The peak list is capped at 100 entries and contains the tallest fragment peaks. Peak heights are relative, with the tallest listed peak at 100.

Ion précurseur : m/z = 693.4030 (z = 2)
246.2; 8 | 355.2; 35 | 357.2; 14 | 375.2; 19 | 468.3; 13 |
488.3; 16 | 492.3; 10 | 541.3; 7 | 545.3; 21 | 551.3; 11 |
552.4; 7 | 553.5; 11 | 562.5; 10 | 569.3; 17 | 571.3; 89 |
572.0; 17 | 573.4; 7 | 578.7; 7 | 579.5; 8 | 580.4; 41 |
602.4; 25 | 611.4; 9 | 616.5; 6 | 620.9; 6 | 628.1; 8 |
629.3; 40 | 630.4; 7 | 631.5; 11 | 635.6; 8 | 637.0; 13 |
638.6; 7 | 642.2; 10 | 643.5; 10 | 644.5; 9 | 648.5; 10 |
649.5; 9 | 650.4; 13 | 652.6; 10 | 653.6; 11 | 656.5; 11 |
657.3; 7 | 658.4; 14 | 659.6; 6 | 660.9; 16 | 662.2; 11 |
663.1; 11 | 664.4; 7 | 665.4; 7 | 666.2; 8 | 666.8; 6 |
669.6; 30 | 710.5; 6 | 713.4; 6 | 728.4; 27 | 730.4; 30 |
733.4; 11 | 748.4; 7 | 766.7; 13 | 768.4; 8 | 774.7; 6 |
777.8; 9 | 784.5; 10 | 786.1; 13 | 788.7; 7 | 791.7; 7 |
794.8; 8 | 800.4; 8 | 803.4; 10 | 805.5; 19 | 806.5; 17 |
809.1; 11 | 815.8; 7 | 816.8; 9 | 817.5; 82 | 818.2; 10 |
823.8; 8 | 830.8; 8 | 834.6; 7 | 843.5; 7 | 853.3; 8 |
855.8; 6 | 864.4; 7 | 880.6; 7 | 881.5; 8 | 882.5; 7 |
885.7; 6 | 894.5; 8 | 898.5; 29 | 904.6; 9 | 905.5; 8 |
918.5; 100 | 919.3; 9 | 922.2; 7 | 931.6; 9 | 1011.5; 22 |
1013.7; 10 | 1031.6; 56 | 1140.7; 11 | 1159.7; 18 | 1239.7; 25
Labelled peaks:
- y2+, 246.2
- y3+, 375.2
- y4+, 488.3
- y5+, 602.4
- y6+, 730.4
- y7+, 817.5
- y8+, 918.5
- y9+, 1031.6
- y10+, 1159.7
- y10++, 580.4
- y11++, 637.0
- b3+, 355.2
- b4+, 468.3
- b5+, 569.3
- b6+, 656.5
- b7+, 784.5
- b8+, 898.5
- b9+, 1011.5
- b10+, 1140.7
- b11+, 1239.7
- y3-H2O+, 357.2
- y6-NH3+, 713.4
- y7-NH3+, 800.4
- y10-H2O++, 571.3
- b5-H2O+, 551.3
- b8-H2O+, 880.6
- b8-NH3+, 881.5
- a5+, 541.3
Top candidate: LLQLTSQNIEVK [0.99]
Theoretical neutral mass: 1384.7926 Da; Intensity explained: 50%; Bond coverage: 11 of 11; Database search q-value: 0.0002; Measured neutral mass: 1384.791 Da; Order not shown by the fragments: none

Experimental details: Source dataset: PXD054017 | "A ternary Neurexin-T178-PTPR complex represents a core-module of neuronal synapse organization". Species in the dataset: Mus musculus and Rattus norvegicus. Recorded for this sample: material: brain membrane fraction; treatment: affinity purification with anti-NRX1A; method: Orbitrap Elite, CID top10. Peptides were produced with trypsin as the protease. How were the ions fragmented? By CID. Fragment tolerance: 0.5 m/z.